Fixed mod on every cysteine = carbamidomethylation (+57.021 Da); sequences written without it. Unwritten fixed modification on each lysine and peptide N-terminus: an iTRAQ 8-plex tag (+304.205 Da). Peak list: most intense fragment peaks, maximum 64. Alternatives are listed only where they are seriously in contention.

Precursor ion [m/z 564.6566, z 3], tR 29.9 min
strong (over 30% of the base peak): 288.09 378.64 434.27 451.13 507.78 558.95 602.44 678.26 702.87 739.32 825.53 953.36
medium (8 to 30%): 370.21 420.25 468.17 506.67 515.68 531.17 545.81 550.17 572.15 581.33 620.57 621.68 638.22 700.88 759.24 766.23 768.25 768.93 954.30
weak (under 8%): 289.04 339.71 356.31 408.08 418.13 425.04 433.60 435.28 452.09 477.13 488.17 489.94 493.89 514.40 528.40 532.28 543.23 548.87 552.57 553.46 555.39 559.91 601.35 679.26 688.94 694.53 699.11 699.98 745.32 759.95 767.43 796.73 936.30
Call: ILAHQFFNELR
How sure: firm
Runners-up: none
Mods: only the fixed ones | Theoretical neutral mass: 1690.9462 Da | Intensity explained: 58% | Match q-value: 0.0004 | Protein match: Protein kinase MCK1 (MCK1, P21965) | Species: Saccharomyces cerevisiae | Observed mass: 1690.948 Da | Order not shown by the fragments: L2-A3, N8-E9
Matched peaks:
288.09 y2
531.17 y4
678.26 y5
339.71 y5++
953.36 y7
477.13 y7++
545.81 y8++
418.13 b1
602.44 b3
739.32 b4
370.21 b4++
434.27 b5++
507.78 b6++
702.87 b9++
759.24 b10++
468.17 y7-H2O++
572.15 y9-H2O++ or b7-H2O++
581.33 y9++ or b7++
638.22 b8++ or y10++
532.28 y4 isotope
679.26 y5 isotope
954.30 y7 isotope

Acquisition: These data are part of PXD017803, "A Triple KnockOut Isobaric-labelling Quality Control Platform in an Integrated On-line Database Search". Taxonomy: Saccharomyces cerevisiae. Peptides were generated by digestion with trypsin. The peptide ions were fragmented by CID. Fragments were measured at unit resolution, so match them within 0.5 m/z.